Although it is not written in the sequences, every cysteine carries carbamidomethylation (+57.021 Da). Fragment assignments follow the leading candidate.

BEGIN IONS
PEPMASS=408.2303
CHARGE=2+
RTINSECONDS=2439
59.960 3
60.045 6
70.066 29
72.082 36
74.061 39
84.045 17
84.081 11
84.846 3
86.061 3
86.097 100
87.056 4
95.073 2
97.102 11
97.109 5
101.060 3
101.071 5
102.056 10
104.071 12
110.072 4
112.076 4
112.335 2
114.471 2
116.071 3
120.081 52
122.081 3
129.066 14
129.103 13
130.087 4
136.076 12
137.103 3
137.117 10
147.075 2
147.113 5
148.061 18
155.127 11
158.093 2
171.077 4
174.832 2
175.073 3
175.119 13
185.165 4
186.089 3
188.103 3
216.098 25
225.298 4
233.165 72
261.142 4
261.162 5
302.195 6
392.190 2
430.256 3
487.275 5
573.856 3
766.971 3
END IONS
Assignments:
* 74.061 = a1
* 86.097 = immonium L/I
* 87.056 = immonium N
* 120.081 = immonium F
* 137.117 = y1-H2O
* 155.127 = y1
* 186.089 = int(GGA)
* 188.103 = a2
* 216.098 = b2
* 302.195 = y2
* 430.256 = y4
* 487.275 = y5
Top candidate: TNLGGAFK[Label:13C(6)15N(2)]
Est. probability: 0.65
Precursor neutral mass: 814.446 Da

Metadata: enzyme=trypsin. Spectra were recorded on Q Exactive Plus using HCD fragmentation.